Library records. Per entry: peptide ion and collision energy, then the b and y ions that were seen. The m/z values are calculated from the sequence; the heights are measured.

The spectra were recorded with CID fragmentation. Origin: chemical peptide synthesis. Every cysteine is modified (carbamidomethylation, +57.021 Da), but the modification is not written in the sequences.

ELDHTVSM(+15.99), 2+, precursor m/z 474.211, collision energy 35
166.053=30% "y1"
243.134=2% "b2"
253.085=100% "y2"
352.154=3% "y3"
453.201=2% "y4"
495.220=1% "b4"
590.260=1% "y5"
596.267=2% "b5"
695.336=30% "b6"
705.287=9% "y6"
782.368=14% "b7"

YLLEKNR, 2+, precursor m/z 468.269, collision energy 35
175.119=2% "y1"
277.155=35% "b2"
289.162=8% "y2"
330.195=47% "y5^2"
386.737=30% "y6^2"
390.239=5% "b3"
417.257=28% "y3"
519.281=4% "b4"
546.299=43% "y4"
659.383=100% "y5"
761.419=1% "b6"
772.468=3% "y6"

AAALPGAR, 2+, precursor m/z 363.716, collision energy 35
143.081=11% "b2"
175.119=27% "y1"
200.619=4% "y4^2"
214.119=18% "b3"
246.156=8% "y2"
257.161=2% "y5^2"
292.679=8% "y6^2"
303.178=3% "y3"
327.203=63% "b4"
328.198=12% "y7^2"
400.230=100% "y4"
424.255=2% "b5"
481.277=2% "b6"
513.314=10% "y5"
552.314=8% "b7"
584.352=37% "y6"

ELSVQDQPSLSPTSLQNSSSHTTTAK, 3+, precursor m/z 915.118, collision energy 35
672.320=2% "b6"
780.387=5% "y15^2"
800.378=4% "b7"
823.903=15% "y16^2"
880.445=3% "y17^2"
897.431=2% "b8"
923.961=1% "y18^2"
972.487=100% "y19^2"
1036.516=11% "y20^2"
1094.030=30% "y21^2"
1158.059=23% "y22^2"
1161.549=1% "y11"
1207.593=4% "y23^2"
1251.109=7% "y24^2"

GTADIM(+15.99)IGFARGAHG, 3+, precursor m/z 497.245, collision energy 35
159.076=3% "b2"
213.098=1% "y2"
341.157=1% "y4"
345.140=2% "b4"
358.185=11% "y7^2"
386.696=5% "y8^2"
443.238=5% "y9^2"
458.225=6% "b5"
516.756=15% "y10^2"
568.295=5% "y6"
573.298=11% "y11^2"
603.800=4% "b12^2"
605.260=2% "b6"
630.811=28% "y12^2"
666.330=100% "y13^2"
707.848=1% "b14^2"
718.344=1% "b7"
775.365=2% "b8"

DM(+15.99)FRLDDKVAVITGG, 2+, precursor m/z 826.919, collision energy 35
347.193=4% "y4"
410.138=1% "b3"
446.261=1% "y5"
517.298=3% "y6"
519.240=3% "b8^2"
566.239=7% "b4"
568.774=9% "b9^2"
604.292=12% "b10^2"
616.366=4% "y7"
622.354=7% "y12^2"
653.827=28% "b11^2"
679.323=8% "b5"
695.888=12% "y13^2"
710.369=44% "b12^2"
744.461=14% "y8"
760.893=14% "b13^2"
769.406=31% "y14^2"
789.403=10% "b14^2"
794.350=100% "b6"
859.488=11% "y9"
909.377=30% "b7"
974.515=2% "y10"
1037.472=9% "b8"
1136.541=12% "b9"
1207.578=9% "b10"
1243.700=2% "y12"
1306.646=16% "b11"
1419.730=2% "b12"

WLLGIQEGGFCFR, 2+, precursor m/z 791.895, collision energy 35
300.171=16% "b2"
322.187=4% "y2"
372.168=2% "y6^2"
413.255=8% "b3"
470.276=20% "b4"
482.218=14% "y3"
500.719=3% "y8^2"
557.261=4% "y9^2"
583.360=23% "b5"
585.772=1% "y10^2"
629.286=13% "y4"
642.314=72% "y11^2"
686.308=17% "y5"
698.856=8% "y12^2"
711.419=13% "b6"
743.329=63% "y6"
840.461=16% "b7"
872.372=48% "y7"
897.483=3% "b8"
954.504=4% "b9"
1000.431=100% "y8"
1101.573=8% "b10"
1113.515=19% "y9"
1170.536=72% "y10"
1261.603=4% "b11"
1283.620=45% "y11"
1396.704=1% "y12"
1408.672=4% "b12"

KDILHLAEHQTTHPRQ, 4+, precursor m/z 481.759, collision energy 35
147.076=2% "y1"
200.619=2% "y3^2"
269.148=3% "y4^2"
289.819=2% "y7^3"
303.178=1% "y2"
304.182=6% "b5^2"
319.672=1% "y5^2"
335.506=4% "y8^3"
353.198=2% "b9^3"
360.724=4% "b6^2"
370.196=2% "y6^2"
396.242=6% "b7^2"
400.230=21% "y3"
402.199=3% "y10^3"
429.567=2% "b11^3"
434.225=8% "y7^2"
439.893=16% "y11^3"
460.764=11% "b8^2"
463.249=7% "b12^3"
470.297=15% "b4"
485.580=3% "y12^3"
502.755=10% "y8^2"
508.935=2% "b13^3"
523.274=6% "y13^3"
529.293=8% "b9^2"
537.289=7% "y4"
541.286=1% "b14^3"
560.969=14% "y14^3"
567.276=10% "y9^2"
593.322=33% "b10^2"
599.311=100% "y15^3"
602.794=46% "y10^2"
607.356=9% "b5"
638.337=5% "y5"
643.846=2% "b11^2"
659.337=23% "y11^2"
694.370=2% "b12^2"
727.866=4% "y12^2"
739.385=5% "y6"
784.408=2% "y13^2"

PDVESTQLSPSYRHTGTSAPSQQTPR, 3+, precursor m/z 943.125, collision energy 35
312.155=4% "b3"
441.198=11% "b4"
442.733=4% "y8^2"
501.278=1% "y4"
528.230=5% "b5"
615.807=1% "y12^2"
629.278=3% "b6"
684.337=16% "y13^2"
716.369=2% "y6"
730.854=4% "b13^2"
757.336=8% "b7"
762.387=7% "y14^2"
799.384=9% "b14^2"
813.421=29% "y7"
843.919=5% "y15^2"
849.908=6% "b15^2"
870.420=10% "b8"
878.418=8% "b16^2"
884.458=8% "y8"
887.435=8% "y16^2"
928.942=11% "b17^2"
935.961=42% "y17^2"
957.452=4% "b9"
971.490=19% "y9"
972.458=9% "b18^2"
979.477=100% "y18^2"
1007.977=19% "b19^2"
1036.019=60% "y19^2"
1056.503=1% "b20^2"
1072.538=3% "y10"
1100.019=30% "b21^2"
1129.560=13% "y11"
1141.537=6% "b11"
1150.573=25% "y21^2"
1194.089=46% "y22^2"
1228.078=3% "b23^2"
1230.607=7% "y12"
1258.610=24% "y23^2"
1278.602=2% "b24^2"
1308.144=7% "y24^2"
1367.666=9% "y13"
1460.702=3% "b13"

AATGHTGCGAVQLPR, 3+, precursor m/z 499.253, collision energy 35
175.119=3% "y1"
244.129=2% "b3"
257.161=11% "y4^2"
272.172=17% "y2"
298.643=3% "b7^2"
306.695=31% "y5^2"
342.214=3% "y6^2"
370.724=7% "y7^2"
378.658=5% "b8^2"
385.256=37% "y3"
407.169=7% "b9^2"
438.210=9% "b5"
442.688=46% "b10^2"
450.740=12% "y8^2"
479.250=8% "y9^2"
492.222=73% "b11^2"
513.314=100% "y4"
529.774=2% "y10^2"
539.257=3% "b6"
556.251=36% "b12^2"
596.279=2% "b7"
598.304=4% "y11^2"
612.383=43% "y5"
626.814=4% "y12^2"
661.320=2% "b14^2"
677.338=70% "y13^2"
683.420=21% "y6"
712.857=7% "y14^2"
740.441=6% "y7"
756.309=3% "b8"
813.331=3% "b9"
884.368=19% "b10"
983.436=5% "b11"

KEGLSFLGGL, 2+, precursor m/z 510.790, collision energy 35
189.123=14% "y2"
246.145=29% "y3"
258.145=5% "b2"
315.166=2% "b3"
359.229=28% "y4"
388.221=2% "b7^2"
416.732=2% "b8^2"
428.250=45% "b4"
445.243=15% "b9^2"
515.282=1% "b5"
593.329=43% "y6"
662.351=36% "b6"
706.413=2% "y7"
763.435=11% "y8"
775.435=100% "b7"
832.456=40% "b8"
889.478=42% "b9"

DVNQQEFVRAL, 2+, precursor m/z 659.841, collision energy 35
203.139=4% "y2"
215.103=2% "b2"
329.146=3% "b3"
359.240=78% "y3"
457.204=9% "b4"
458.309=22% "y4"
495.772=3% "y8^2"
552.793=32% "y9^2"
558.775=74% "b9^2"
585.263=27% "b5"
594.294=100% "b10^2"
602.328=9% "y10^2"
605.377=29% "y5"
714.305=12% "b6"
734.420=20% "y6"
861.374=13% "b7"
862.478=23% "y7"
960.442=54% "b8"
990.537=6% "y8"
1104.580=5% "y9"
1116.543=21% "b9"
1187.580=2% "b10"